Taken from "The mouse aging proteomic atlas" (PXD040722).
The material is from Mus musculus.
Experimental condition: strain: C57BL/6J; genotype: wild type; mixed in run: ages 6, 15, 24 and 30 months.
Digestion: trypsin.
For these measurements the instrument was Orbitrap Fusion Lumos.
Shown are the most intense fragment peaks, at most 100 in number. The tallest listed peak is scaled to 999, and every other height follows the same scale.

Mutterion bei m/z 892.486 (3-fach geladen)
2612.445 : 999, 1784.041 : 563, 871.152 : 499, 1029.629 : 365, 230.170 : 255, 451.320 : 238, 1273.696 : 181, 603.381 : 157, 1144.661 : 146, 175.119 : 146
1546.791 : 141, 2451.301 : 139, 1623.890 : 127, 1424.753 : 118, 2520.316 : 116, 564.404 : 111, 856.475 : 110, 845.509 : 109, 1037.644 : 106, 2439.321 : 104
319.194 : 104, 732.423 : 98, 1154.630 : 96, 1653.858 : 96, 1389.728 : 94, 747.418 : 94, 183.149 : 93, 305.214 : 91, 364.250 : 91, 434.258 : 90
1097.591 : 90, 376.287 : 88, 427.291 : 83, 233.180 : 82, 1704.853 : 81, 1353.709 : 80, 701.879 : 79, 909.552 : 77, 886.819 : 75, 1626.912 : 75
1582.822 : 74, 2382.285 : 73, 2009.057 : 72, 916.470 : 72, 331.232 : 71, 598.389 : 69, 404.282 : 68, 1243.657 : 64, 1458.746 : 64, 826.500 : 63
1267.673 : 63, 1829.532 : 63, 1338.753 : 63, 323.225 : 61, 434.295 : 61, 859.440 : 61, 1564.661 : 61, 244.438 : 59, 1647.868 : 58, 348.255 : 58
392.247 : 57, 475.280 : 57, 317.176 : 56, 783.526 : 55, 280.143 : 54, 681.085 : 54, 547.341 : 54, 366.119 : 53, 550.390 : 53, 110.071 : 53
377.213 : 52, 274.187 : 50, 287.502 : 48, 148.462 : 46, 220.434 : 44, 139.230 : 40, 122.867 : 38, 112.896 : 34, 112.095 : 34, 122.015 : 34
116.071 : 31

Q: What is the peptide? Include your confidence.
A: (tmtpro)-SM(ox)K(tmtpro)GTGTDEDALIEILTTR
Assignment confidence: near certain, 99%
Runners-up: none close

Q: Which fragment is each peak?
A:
175.119 → y(1)
305.214 → tag ion
364.250 → a(1)
377.213 → y(3)
392.247 → b(1)
475.280 → b(2)-CH4SO
603.381 → y(5)
701.879 → b(8)++
732.423 → y(6)
845.509 → y(7)
859.440 → b(11)++
871.152 → prec-CH4SO+++
886.819 → prec-NH3+++
1029.629 → y(9)
1144.661 → y(10)
1273.696 → y(11)
1338.753 → b(8)-CH4SO
1546.791 → y(14)
1582.822 → b(10)-CH4SO
1653.858 → b(11)-CH4SO
1704.853 → y(16)
2009.057 → b(14)-CH4SO
2382.285 → b(17)-H2O